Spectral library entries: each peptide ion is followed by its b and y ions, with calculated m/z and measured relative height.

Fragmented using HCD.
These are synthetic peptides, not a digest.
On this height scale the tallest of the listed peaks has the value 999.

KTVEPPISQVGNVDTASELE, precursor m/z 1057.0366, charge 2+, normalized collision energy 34
<peaks>
(148.060 330) <y1>
(230.150 140) <b2>
(261.145 749) <y2>
(329.218 120) <b3>
(390.187 20) <y3>
(458.261 999) <b4>
(477.219 60) <y4>
(540.308 140) <b10^2>
(548.256 20) <y5>
(555.314 150) <b5>
(568.819 50) <b11^2>
(625.841 100) <b12^2>
(652.366 70) <b6>
(675.375 270) <b13^2>
(765.451 639) <b7>
(783.412 60) <b15^2>
(818.931 30) <b16^2>
(852.483 170) <b8>
(862.447 30) <b17^2>
(926.968 30) <b18^2>
(980.541 360) <b9>
(1079.609 340) <b10>
(1136.631 120) <b11>
(1250.674 130) <b12>
(1349.742 100) <b13>
</peaks>

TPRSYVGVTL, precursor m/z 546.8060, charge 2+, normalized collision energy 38
<peaks>
(132.102 260) <y1>
(199.108 10) <b2>
(233.150 569) <y2>
(303.156 10) <b5^2>
(355.209 40) <b3>
(381.201 20) <b7^2>
(442.241 30) <b4>
(605.304 120) <b5>
(704.373 130) <b6>
(761.394 999) <b7>
(860.462 350) <b8>
(961.510 50) <b9>
</peaks>

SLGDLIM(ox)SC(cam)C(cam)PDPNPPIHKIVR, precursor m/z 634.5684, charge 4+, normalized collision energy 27
<peaks>
(175.119 52) <y1>
(201.123 169) <b2>
(258.145 39) <b3>
(373.172 65) <b4>
(387.271 26) <y3>
(390.908 117) <y10^3>
(461.602 143) <y12^3>
(480.311 519) <y8^2>
(486.256 65) <b5>
(514.945 52) <y13^3>
(515.366 26) <y4>
(537.333 52) <y9^2>
(568.289 26) <y14^3>
(585.859 999) <y10^2>
(599.340 104) <b6>
(643.372 78) <y11^2>
(646.311 65) <y16^3>
(684.006 52) <y17^3>
(691.899 869) <y12^2>
(721.701 26) <y18^3>
(746.375 104) <b7>
(771.914 260) <y13^2>
(779.050 26) <y20^3>
(833.407 39) <b8>
(851.929 78) <y14^2>
(862.562 104) <y7>
(895.445 143) <y15^2>
(959.615 260) <y8>
(968.963 104) <y16^2>
(993.438 52) <b9>
(1025.505 26) <y17^2>
(1153.469 39) <b10>
(1170.711 52) <y10>
</peaks>

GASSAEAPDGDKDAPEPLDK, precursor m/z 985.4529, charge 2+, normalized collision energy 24
<peaks>
(147.113 60) <y1>
(262.140 160) <y2>
(374.167 90) <b5>
(472.277 539) <y4>
(503.210 160) <b6>
(574.247 470) <b7>
(698.372 230) <y6>
(698.833 160) <y13^2>
(734.352 250) <y14^2>
(769.409 410) <y7>
(786.326 130) <b9>
(798.873 110) <y15^2>
(834.392 70) <y16^2>
(877.908 90) <y17^2>
(912.400 280) <b19^2>
(921.424 190) <y18^2>
(958.375 80) <b11>
(1012.531 90) <y9>
(1184.579 250) <y11>
(1201.497 310) <b13>
(1272.534 200) <b14>
(1299.606 70) <y12>
(1396.659 999) <y13>
(1467.696 260) <y14>
(1498.629 390) <b16>
(1596.739 80) <y15>
(1708.766 70) <b18>
</peaks>

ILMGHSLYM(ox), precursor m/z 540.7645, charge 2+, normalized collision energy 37
<peaks>
(166.053 999) <y1>
(227.175 310) <b2>
(320.168 40) <b6^2>
(329.117 430) <y2>
(442.201 30) <y3>
(529.233 70) <y4>
(552.296 60) <b5>
(639.328 330) <b6>
(666.292 110) <y5>
(723.313 130) <y6>
(752.412 60) <b7>
(854.354 200) <y7>
(915.476 20) <b8>
(967.438 90) <y8>
</peaks>

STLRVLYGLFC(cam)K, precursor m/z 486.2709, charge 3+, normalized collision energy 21
<peaks>
(147.113 20) <y1>
(189.087 160) <b2>
(227.610 20) <y3^2>
(229.640 20) <b4^2>
(279.174 70) <b5^2>
(284.152 70) <y4^2>
(307.143 60) <y2>
(312.662 90) <y5^2>
(335.716 220) <b6^2>
(394.194 330) <y6^2>
(417.248 130) <b7^2>
(445.758 60) <b8^2>
(450.736 20) <y7^2>
(454.212 470) <y3>
(458.272 60) <b4>
(502.300 40) <b9^2>
(557.341 280) <b5>
(567.296 190) <y4>
(578.321 100) <y9^2>
(624.317 909) <y5>
(634.863 999) <y10^2>
(670.425 639) <b6>
(685.387 130) <y11^2>
(787.381 649) <y6>
(833.488 160) <b7>
(890.509 200) <b8>
(900.465 30) <y7>
(1003.594 20) <b9>
</peaks>

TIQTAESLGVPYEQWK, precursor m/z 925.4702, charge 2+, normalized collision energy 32
<peaks>
(147.113 40) <y1>
(215.139 120) <b2>
(333.192 100) <y2>
(343.198 100) <b3>
(461.251 70) <y3>
(515.282 30) <b5>
(590.293 80) <y4>
(753.357 40) <y5>
(850.409 999) <y6>
(901.463 40) <b9>
(949.478 80) <y7>
(1006.499 280) <y8>
(1119.583 70) <y9>
(1206.615 140) <y10>
(1335.658 90) <y11>
(1406.695 90) <y12>
(1507.743 100) <y13>
</peaks>

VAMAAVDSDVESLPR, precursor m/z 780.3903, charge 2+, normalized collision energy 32
<peaks>
(171.113 340) <b2>
(175.119 50) <y1>
(272.172 290) <y2>
(302.153 330) <b3>
(373.190 240) <b4>
(385.256 70) <y3>
(444.228 260) <b5>
(472.288 210) <y4>
(543.296 40) <b6>
(601.330 160) <y5>
(658.323 20) <b7>
(700.399 290) <y6>
(815.426 130) <y7>
(860.382 10) <b9>
(902.458 460) <y8>
(1017.485 999) <y9>
(1116.553 669) <y10>
(1187.590 539) <y11>
(1258.627 340) <y12>
(1389.668 80) <y13>
(1460.705 20) <y14>
</peaks>

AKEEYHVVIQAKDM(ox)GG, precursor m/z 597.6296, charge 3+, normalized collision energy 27
<peaks>
(133.061 50) <y2>
(200.139 390) <b2>
(280.096 70) <y3>
(329.182 80) <b3>
(361.661 50) <y7^2>
(379.677 969) <b6^2>
(395.123 80) <y4>
(418.203 140) <y8^2>
(429.211 999) <b7^2>
(458.225 60) <b4>
(467.737 30) <y9^2>
(478.745 839) <b8^2>
(517.271 40) <y10^2>
(523.218 200) <y5>
(535.287 290) <b9^2>
(585.800 120) <y11^2>
(594.255 569) <y6>
(599.317 180) <b10^2>
(621.288 60) <b5>
(634.835 50) <b11^2>
(667.332 130) <y12^2>
(722.314 569) <y7>
(731.853 130) <y13^2>
(756.396 50) <b13^2>
(758.347 579) <b6>
(796.375 989) <y14^2>
(829.914 40) <b14^2>
(835.398 709) <y8>
(857.415 210) <b7>
(858.425 80) <b15^2>
(860.422 50) <y15^2>
(934.466 519) <y9>
(956.484 160) <b8>
(1033.535 90) <y10>
(1069.568 70) <b9>
(1170.594 10) <y11>
</peaks>

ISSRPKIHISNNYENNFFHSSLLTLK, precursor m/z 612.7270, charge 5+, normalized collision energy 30
<peaks>
(147.113 140) <y1>
(201.123 110) <b2>
(260.197 90) <y2>
(361.245 110) <y3>
(444.257 60) <b4>
(449.771 70) <y8^2>
(449.921 10) <b12^3>
(460.277 100) <b8^2>
(474.329 60) <y4>
(516.819 90) <b9^2>
(523.306 70) <y9^2>
(560.335 50) <b10^2>
(585.304 10) <b15^3>
(596.840 80) <y10^2>
(617.357 190) <b11^2>
(653.861 90) <y11^2>
(669.404 10) <b6>
(674.378 999) <b12^2>
(710.883 350) <y12^2>
(721.364 30) <b18^3>
(755.910 130) <b13^2>
(761.477 150) <y7>
(775.404 210) <y13^2>
(820.431 50) <b14^2>
(856.936 30) <y14^2>
(898.536 150) <y8>
(919.547 20) <b8>
(1045.604 80) <y9>
</peaks>

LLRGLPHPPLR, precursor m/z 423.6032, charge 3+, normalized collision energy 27
<peaks>
(175.119 50) <y1>
(241.658 709) <y4^2>
(277.195 30) <b5^2>
(325.721 240) <b6^2>
(358.714 20) <y6^2>
(385.256 310) <y3>
(394.250 280) <b7^2>
(440.298 30) <b4>
(442.777 20) <b8^2>
(482.309 999) <y4>
(547.845 20) <b10^2>
(553.382 290) <b5>
(619.367 30) <y5>
(650.435 70) <b6>
(787.494 270) <b7>
</peaks>

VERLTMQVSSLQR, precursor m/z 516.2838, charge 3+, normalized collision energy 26
<peaks>
(175.119 30) <y1>
(229.118 20) <b2>
(252.150 20) <y4^2>
(295.666 50) <y5^2>
(300.179 10) <b5^2>
(303.178 60) <y2>
(345.201 30) <y6^2>
(365.699 40) <b6^2>
(385.219 20) <b3>
(409.230 10) <y7^2>
(416.262 90) <y3>
(429.729 240) <b7^2>
(479.263 60) <b8^2>
(498.303 20) <b4>
(503.294 280) <y4>
(522.779 30) <b9^2>
(590.326 999) <y5>
(599.351 170) <b5>
(659.867 50) <y11^2>
(689.394 420) <y6>
(724.388 40) <y12^2>
(730.392 250) <b6>
(817.453 90) <y7>
(858.450 410) <b7>
(957.519 60) <b8>
</peaks>